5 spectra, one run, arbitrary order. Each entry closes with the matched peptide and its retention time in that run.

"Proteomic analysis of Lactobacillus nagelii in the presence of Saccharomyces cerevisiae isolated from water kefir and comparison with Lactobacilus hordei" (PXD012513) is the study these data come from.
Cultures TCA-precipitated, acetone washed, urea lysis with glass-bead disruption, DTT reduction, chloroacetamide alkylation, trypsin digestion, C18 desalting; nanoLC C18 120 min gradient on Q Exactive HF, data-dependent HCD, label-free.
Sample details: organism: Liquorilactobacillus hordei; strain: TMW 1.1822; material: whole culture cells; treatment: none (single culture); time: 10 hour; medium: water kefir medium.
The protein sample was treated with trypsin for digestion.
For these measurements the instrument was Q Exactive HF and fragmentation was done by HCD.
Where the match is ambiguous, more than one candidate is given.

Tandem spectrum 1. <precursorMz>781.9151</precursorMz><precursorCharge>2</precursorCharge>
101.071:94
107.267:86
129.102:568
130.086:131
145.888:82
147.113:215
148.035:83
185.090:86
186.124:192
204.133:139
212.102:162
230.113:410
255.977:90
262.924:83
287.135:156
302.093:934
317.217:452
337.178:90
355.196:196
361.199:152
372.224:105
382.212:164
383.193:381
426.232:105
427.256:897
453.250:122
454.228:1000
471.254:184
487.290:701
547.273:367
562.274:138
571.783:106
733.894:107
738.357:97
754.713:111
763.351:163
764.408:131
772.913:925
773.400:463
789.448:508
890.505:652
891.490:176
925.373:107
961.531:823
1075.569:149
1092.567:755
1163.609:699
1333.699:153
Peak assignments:
- 147.113: y1 +K
- 317.217: y3 +AV
- 789.448: y8
- 961.531: y10 +AT
- 1092.567: y11 +M
- 1163.609: y12 +A
- 1333.699: y14 +GL
- 230.113: b2 +QT
- 287.135: b3 +G
- 471.254: b5 +LA
- 129.102: y1-H2O
- 130.086: y1-NH3
- 212.102: b2-H2O
- 382.212: b4-H2O
- 383.193: b4-NH3
- 453.250: b5-H2O
- 454.228: b5-NH3
- 101.071: a1
- 772.913: p-H2O++
- 773.400: p-NH3++
Proposed peptide: QTGLAMATGSQSIAVK
Probability: 99%
Retention time: 63.5 min

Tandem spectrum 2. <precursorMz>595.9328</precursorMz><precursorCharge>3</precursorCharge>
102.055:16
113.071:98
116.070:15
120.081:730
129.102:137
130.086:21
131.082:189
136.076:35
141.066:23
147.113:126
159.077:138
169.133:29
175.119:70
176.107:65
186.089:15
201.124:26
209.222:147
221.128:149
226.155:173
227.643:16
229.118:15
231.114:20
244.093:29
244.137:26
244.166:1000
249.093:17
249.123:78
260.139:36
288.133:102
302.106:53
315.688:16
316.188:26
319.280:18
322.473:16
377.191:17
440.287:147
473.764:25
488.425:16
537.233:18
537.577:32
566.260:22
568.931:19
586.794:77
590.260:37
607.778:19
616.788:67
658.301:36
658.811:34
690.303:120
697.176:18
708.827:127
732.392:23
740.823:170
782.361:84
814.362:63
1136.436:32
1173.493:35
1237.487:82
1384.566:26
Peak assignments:
- 147.113: y1 +K
- 244.166: y2 +P
- 440.287: y4 +PV
- 732.392: y6 +YE
- 566.260: y9++ +M(+15.99)DH
- 616.788: y10++ +T
- 690.303: y11++ +M(+15.99)
- 740.823: y12++ +T
- 814.362: y13++ +F
- 159.077: b2 +GT
- 129.102: y1-H2O
- 130.086: y1-NH3
- 226.155: y2-H2O
- 607.778: y10-H2O++
- 658.301: y11-CH4SO++
- 708.827: y12-CH4SO++
- 782.361: y13-CH4SO++
- 141.066: b2-H2O
- 288.133: b3-H2O
- 131.082: a2
- 590.260: p-NH3+++
- 221.128: int. TF-CO
- 231.114: int. TF-H2O
- 249.093: int. TM(+15.99)
- 249.123: int. TF
- 102.055: imm. E
- 120.081: imm. F
- 136.076: imm. Y
Proposed peptide: GTFTM(+15.99)TM(+15.99)DHYEPVPK
Probability: 99%
Retention time: 48.4 min

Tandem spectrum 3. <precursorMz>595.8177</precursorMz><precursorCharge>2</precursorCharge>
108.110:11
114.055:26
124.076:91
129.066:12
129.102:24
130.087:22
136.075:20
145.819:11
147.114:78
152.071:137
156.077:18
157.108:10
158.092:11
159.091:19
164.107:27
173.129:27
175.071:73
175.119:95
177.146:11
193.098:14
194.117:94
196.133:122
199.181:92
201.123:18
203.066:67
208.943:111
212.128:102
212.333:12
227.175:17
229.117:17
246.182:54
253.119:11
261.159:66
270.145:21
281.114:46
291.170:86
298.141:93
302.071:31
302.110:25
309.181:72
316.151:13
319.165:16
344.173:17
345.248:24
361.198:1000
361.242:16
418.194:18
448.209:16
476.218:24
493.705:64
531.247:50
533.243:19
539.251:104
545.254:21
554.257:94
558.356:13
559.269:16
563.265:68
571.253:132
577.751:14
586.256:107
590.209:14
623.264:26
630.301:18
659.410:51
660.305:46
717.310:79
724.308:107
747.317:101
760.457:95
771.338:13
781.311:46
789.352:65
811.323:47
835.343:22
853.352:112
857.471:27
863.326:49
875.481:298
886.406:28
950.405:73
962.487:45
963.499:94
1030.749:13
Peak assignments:
- 147.114: y1 +K
- 246.182: y2 +V
- 345.248: y3 +V
- 558.356: y5 +NV
- 659.410: y6 +T
- 760.457: y7 +T
- 875.481: y8 +D
- 203.066: b2 +DS
- 316.151: b3 +I
- 747.317: b7
- 129.102: y1-H2O
- 130.087: y1-NH3
- 857.471: y8-H2O
- 298.141: b3-H2O
- 175.071: a2
Proposed peptide: DSIDTTNVVVK
Probability: 99%
Retention time: 52.7 min

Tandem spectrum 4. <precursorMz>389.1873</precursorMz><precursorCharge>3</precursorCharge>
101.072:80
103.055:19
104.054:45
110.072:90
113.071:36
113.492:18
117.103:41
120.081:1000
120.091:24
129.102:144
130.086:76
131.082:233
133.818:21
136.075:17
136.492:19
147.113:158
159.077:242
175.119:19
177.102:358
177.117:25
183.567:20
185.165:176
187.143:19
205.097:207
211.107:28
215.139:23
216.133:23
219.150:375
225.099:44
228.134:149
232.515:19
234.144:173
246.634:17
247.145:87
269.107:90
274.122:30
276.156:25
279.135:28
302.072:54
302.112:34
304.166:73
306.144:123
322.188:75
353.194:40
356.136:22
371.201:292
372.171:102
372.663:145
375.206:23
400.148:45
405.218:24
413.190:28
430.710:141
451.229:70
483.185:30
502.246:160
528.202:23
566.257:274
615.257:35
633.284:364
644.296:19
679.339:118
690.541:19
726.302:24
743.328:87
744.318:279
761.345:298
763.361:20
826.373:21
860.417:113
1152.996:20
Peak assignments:
- 147.113: y1 +K
- 234.144: y2 +S
- 371.201: y3 +H
- 502.246: y4 +M
- 633.284: y5 +M
- 761.345: y6 +Q
- 860.417: y7 +V
- 430.710: y7++
- 159.077: b2 +TG
- 306.144: b3 +F
- 405.218: b4 +V
- 129.102: y1-H2O
- 130.086: y1-NH3
- 216.133: y2-H2O
- 353.194: y3-H2O
- 177.102: y3-H2O++
- 743.328: y6-H2O
- 744.318: y6-NH3
- 372.171: y6-H2O++
- 372.663: y6-NH3++
- 131.082: a2
- 205.097: int. GF
- 219.150: int. FV-CO
- 225.099: int. HS
- 228.134: int. VQ
- 247.145: int. FV
- 269.107: int. MH
- 304.166: int. GFV
- 356.136: int. MHS
- 375.206: int. FVQ
- 400.148: int. MMH
- 101.072: imm. Q
- 104.054: imm. M
- 110.072: imm. H
- 120.081: imm. F
Proposed peptide: TGFVQMMHSK
Probability: 99%
Retention time: 52.5 min

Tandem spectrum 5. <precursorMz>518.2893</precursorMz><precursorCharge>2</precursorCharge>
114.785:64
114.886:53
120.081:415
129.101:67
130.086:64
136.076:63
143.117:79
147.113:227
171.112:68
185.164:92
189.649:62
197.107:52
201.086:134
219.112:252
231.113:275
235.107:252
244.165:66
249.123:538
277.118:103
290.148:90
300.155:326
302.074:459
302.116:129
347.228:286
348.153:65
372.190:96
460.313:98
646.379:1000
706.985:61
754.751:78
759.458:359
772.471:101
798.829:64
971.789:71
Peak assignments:
- 147.113: y1 +K
- 347.228: y3 +SI
- 460.313: y4 +I
- 646.379: y6 +GE
- 759.458: y7 +L
- 277.118: b2 +EF
- 129.101: y1-H2O
- 130.086: y1-NH3
- 372.190: b3-H2O
- 249.123: a2
- 143.117: int. LG-CO
- 171.112: int. LG
- 300.155: int. LGE
- 120.081: imm. F
Proposed peptide: EFLGEISIK
Probability: 99%
Retention time: 83.5 min